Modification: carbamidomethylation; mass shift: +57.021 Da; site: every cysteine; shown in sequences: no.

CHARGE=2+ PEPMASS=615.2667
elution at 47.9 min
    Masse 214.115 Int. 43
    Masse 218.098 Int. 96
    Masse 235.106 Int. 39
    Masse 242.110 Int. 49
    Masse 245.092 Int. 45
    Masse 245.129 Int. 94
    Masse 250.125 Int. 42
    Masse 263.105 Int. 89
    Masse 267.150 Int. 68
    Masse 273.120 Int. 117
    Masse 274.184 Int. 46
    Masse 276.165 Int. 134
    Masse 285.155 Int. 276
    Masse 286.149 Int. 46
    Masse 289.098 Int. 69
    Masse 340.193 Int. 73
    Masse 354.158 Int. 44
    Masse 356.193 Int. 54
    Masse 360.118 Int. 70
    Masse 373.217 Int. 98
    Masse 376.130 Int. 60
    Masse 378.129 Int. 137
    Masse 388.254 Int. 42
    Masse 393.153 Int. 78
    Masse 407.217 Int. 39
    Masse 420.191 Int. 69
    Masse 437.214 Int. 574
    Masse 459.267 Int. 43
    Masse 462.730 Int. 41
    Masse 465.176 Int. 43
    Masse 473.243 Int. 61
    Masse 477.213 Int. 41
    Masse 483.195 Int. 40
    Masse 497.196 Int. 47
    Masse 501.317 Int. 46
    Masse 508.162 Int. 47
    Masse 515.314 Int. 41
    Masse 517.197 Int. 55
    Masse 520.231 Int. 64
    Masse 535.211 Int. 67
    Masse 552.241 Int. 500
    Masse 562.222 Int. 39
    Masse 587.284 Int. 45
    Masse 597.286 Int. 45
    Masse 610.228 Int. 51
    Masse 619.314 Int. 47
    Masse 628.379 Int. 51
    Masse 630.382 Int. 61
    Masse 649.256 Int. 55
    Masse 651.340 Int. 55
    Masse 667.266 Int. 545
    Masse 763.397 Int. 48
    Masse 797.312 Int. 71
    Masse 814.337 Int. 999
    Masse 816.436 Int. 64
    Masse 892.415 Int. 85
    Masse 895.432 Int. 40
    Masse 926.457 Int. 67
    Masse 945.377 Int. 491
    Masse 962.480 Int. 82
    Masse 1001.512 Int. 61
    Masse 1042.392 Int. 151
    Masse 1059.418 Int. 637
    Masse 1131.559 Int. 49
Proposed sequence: AVNMFDDFDR (prob. 99%)
Formula: C53H76N14O18S
Precursor mass error: +0.5 ppm
Cleavages seen: 6 of 9
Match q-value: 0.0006
Measured neutral mass: 1228.519 Da
Peptide ends: one end was not made by the enzyme
Order not fixed by the main ion series: A1-V2, F8-R10
Peak identities:
m/z 437.21: y3
m/z 552.24: y4
m/z 667.27: y5
m/z 814.34: y6
m/z 945.38: y7
m/z 1059.42: y8
m/z 285.16: b3
m/z 273.12: y2-NH3
m/z 420.19: y3-NH3
m/z 535.21: y4-NH3
m/z 649.26: y5-H2O
m/z 797.31: y6-NH3
m/z 1042.39: y8-NH3
m/z 378.13: FDD internal

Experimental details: Organism(s): Arabidopsis thaliana. Sample details: extract: IgG bead affinity purification, in-gel tryptic digest. Protein digestion was performed with trypsin. The instrument in this experiment was maXis.